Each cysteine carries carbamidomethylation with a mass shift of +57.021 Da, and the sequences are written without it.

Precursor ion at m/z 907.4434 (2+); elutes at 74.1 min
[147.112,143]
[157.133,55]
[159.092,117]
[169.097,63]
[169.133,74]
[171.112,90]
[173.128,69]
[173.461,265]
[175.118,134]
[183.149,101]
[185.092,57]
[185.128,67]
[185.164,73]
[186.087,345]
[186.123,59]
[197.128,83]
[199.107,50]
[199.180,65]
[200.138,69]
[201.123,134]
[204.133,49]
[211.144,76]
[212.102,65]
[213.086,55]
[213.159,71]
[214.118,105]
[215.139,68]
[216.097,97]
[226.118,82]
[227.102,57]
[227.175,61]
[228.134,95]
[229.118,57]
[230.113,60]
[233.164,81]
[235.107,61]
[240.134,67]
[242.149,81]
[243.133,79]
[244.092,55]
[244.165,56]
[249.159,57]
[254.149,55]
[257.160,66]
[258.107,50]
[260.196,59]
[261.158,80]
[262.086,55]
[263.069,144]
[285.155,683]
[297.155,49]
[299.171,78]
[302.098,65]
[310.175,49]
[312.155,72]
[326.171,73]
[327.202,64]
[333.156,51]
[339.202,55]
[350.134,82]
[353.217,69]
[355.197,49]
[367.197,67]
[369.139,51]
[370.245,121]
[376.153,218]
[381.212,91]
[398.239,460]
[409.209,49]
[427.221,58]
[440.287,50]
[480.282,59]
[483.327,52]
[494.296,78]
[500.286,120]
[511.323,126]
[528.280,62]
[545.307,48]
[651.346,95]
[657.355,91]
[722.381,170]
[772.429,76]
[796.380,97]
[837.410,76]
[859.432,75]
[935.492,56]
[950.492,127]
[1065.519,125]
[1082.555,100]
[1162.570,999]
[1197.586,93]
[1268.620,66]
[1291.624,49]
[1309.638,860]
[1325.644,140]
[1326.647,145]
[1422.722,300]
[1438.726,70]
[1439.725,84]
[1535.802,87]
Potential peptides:
  M[+15.9949]DILGADFYGAVEQIR, probability 90%
Theoretical neutral mass: 1812.8716 Da
Error: +0.3 ppm
Matched intensity: 13%
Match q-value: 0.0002
Peak annotations: 175.118 -> y1, 545.307 -> y4, 772.429 -> y7, 935.492 -> y8, 1082.555 -> y9, 1197.586 -> y10, 1268.620 -> y11, 1325.644 -> y12, 1438.726 -> y13, 263.069 -> b2, 376.153 -> b3, 528.280 -> y4-NH3, 312.155 -> b3-CH4SO, 1326.647 -> y12 isotope, 1439.725 -> y13 isotope

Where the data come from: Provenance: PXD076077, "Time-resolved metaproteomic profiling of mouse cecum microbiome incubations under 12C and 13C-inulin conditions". Proteolysis was carried out with trypsin. Data were collected with HCD fragmentation on Orbitrap Fusion.